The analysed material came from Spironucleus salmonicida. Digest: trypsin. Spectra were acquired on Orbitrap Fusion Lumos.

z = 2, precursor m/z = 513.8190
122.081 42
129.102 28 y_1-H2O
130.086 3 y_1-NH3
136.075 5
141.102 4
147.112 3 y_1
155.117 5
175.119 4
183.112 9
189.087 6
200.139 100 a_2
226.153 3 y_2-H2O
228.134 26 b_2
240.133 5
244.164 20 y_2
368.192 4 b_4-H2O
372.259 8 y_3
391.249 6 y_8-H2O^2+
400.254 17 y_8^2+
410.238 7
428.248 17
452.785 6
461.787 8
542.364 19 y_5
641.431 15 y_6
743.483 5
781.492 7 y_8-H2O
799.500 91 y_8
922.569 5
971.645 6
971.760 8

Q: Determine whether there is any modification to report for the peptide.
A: No, none to report.

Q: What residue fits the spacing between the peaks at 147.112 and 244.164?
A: That is a gap of 97.052, so it matches proline (P) (residue mass 97.053).

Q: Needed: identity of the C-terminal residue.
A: The residue is lysine (K).

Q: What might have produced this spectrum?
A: NIGTVGLKPK - secure, 99%

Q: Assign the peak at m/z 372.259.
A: Peak m/z 372.259 -> y_3: the last 3 residues (KPK), charge 1+.